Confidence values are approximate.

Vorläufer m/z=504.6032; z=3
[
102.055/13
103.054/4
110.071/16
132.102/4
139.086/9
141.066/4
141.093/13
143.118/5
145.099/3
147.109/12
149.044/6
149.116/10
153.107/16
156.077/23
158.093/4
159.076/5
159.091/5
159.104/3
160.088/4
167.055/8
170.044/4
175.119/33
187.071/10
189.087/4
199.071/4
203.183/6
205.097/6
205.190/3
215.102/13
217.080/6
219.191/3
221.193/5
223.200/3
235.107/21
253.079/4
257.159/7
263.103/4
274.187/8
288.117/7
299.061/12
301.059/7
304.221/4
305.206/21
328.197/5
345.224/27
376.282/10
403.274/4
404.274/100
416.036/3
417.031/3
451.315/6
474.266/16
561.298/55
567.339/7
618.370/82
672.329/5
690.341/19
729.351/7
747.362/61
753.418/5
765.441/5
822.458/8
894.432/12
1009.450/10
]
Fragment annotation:
ion	m/z
y1 +R	175.119
y2 +V	274.187
y3 +A	345.224
y4 +E	474.266
y5 +S	561.298
y6 +E	690.341
y7 +G	747.362
y8 +F	894.432
y9 +D	1009.450
b1 +(itraq8)-V	404.274
b3 +VD	618.370
b4 +F	765.441
b5 +G	822.458
y1-NH3	158.093
y2-NH3	257.159
y3-NH3	328.197
y6-H2O	672.329
y7-H2O	729.351
a1	376.282
int(GE-CO)	159.076
int(GE)	187.071
int(ES-CO)	189.087
int(ES-H2O)	199.071
int(FG)	205.097
int(VD)	215.102
int(ES)	217.080
int(DF-CO)	235.107
int(DF)	263.103
int(SEA)	288.117
imm E	102.055
Rank 1: (itraq8)-VVDFGESEAVR 99%
Mods: an iTRAQ 8-plex tag on the N-terminus | Elemental formula: C59[13C]7H106N17[15N]O22 | Explained intensity: 70% | Bond coverage: 10 of 10 | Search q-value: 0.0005 | Stretches of unproven order: none

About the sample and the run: Origin (species): Penaeus vannamei. Conditions of this sample: material: hepatopancreas; treatment: white spot syndrome virus infection; time: 12 h post infection. Cleavage enzyme: trypsin. For these measurements the instrument was Q Exactive HF.